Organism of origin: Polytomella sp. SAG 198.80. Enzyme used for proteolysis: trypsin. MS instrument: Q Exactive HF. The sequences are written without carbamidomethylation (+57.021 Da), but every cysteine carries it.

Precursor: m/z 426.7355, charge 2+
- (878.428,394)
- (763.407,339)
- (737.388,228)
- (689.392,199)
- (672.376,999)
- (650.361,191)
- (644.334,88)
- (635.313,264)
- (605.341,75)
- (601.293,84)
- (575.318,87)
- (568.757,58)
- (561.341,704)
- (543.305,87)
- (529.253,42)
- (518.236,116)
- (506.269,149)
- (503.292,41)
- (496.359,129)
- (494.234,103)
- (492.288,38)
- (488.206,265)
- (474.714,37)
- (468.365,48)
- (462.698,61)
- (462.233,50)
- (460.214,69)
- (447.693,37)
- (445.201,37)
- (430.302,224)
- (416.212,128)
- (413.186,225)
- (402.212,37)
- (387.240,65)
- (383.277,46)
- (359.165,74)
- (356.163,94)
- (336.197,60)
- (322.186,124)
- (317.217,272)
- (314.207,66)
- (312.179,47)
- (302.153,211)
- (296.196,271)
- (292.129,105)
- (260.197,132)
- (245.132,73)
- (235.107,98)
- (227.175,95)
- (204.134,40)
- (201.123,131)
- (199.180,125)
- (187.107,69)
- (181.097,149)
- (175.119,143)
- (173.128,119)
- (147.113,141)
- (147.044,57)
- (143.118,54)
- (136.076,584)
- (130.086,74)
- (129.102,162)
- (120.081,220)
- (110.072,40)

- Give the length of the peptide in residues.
  Residue count: 7.

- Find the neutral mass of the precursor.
  M = (m/z − 1.00728) × 2 = 851.456 Da.

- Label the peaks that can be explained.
  129.102 -> y1-H2O, 130.086 -> y1-NH3, 136.076 -> Y immonium, 147.113 -> y1, 260.197 -> y2, 292.129 -> b2, 302.153 -> internal-MLG, 317.217 -> y3, 430.302 -> y4, 561.341 -> y5, 672.376 -> y6-NH3

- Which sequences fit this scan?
  YQMLGLK
Assignment confidence: very high

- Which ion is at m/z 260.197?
  That peak, m/z 260.197, is y2: the last 2 residues (LK), charge 1+.

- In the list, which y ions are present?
  y1, y2, y3, y4 and y5.

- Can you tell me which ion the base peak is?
  At m/z 672.376: y6-NH3, corresponding to the last 6 residues (QMLGLK), charge 1+ after loss of ammonia.

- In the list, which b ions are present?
  b2.